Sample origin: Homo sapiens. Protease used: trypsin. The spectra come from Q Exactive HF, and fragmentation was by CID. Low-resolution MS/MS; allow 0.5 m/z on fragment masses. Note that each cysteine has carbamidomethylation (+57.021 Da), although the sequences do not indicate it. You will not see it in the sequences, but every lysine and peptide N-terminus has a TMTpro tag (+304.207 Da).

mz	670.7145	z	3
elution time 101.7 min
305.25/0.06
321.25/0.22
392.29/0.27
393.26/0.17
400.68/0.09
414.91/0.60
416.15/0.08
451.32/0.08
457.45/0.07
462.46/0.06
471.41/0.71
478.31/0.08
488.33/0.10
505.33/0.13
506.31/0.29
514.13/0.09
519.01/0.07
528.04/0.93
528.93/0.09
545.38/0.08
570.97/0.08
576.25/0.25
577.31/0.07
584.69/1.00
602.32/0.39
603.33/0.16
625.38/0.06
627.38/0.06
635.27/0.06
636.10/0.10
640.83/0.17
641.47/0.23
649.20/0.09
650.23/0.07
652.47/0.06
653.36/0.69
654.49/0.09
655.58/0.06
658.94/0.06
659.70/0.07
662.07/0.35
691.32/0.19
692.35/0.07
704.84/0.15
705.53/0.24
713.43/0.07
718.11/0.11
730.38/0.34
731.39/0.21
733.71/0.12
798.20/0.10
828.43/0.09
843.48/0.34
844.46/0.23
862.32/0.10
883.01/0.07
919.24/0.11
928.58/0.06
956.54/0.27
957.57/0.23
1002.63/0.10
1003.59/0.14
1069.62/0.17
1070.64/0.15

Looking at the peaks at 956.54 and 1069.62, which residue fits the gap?
gap=113.08; residue=leucine or isoleucine (L/I); residue mass=113.08

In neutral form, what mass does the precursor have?
Using (m/z − 1.00728) × 3, the mass is 2009.122 Da.

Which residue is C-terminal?
R = arginine.

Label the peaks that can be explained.
414.91: b(5)^2+, 471.41: b(6)^2+, 528.04: b(7)^2+, 545.38: y(4), 576.25: b(3), 577.31: b(3) M+1, 584.69: b(8)^2+, 602.32: y(5), 603.33: y(5) M+1, 640.83: b(9)^2+, 691.32: b(4), 692.35: b(4) M+1, 704.84: b(10)^2+, 713.43: y(6)-17, 718.11: y(12)^2+, 730.38: y(6), 733.71: b(11)^2+, 798.20: b(12)^2+, 828.43: b(5), 843.48: y(7), 844.46: y(7) M+1, 956.54: y(8), 1069.62: y(9)

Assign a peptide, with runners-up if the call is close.
VGDDHLLLLQGEQLR 99%

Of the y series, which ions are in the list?
y4, y5, y6, y7, y8, y9 and y12.